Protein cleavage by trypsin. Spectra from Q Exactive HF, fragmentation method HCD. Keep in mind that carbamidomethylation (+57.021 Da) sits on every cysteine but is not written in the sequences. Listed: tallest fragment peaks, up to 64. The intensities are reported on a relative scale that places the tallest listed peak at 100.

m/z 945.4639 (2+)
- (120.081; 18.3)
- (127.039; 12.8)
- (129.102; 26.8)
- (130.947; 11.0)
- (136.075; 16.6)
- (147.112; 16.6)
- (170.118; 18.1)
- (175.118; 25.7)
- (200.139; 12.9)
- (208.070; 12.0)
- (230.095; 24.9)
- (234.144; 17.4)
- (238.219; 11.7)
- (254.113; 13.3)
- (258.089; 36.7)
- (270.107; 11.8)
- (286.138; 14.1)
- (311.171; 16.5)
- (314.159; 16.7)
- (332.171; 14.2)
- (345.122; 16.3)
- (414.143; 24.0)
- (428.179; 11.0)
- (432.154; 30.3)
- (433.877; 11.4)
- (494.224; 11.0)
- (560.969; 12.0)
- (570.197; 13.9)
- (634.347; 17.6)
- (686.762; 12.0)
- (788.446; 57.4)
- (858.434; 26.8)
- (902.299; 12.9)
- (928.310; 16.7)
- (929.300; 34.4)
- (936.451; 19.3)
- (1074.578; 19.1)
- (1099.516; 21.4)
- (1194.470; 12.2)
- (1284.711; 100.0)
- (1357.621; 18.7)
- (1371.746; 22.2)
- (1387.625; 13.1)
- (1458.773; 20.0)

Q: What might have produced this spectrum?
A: SSPCSSPLQGTPASSLVSK (confidence 0.99)

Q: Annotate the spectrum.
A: 129.102 is y1-H2O, 147.112 is y1, 230.095 is int. PC-CO, 234.144 is y2, 254.113 is b3-H2O, 258.089 is int. PC, 345.122 is int. SPC, 414.143 is b4-H2O, 432.154 is b4, 634.347 is y13-NH3++, 788.446 is y8, 858.434 is y17++, 936.451 is parent-H2O++, 1074.578 is y11, 1284.711 is y13, 1371.746 is y14, 1458.773 is y15

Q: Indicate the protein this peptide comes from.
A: cGMP-inhibited 3',5'-cyclic phosphodiesterase 3A (PDE3A, Q14432), residues 523 to 541.

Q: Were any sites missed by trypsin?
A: The peptide contains none.

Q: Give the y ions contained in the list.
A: y1, y2, y8, y11, y13, y14, y15 and y17.

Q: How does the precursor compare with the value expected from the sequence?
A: By calculation the m/z is 945.4673, which means an error of -3.6 ppm.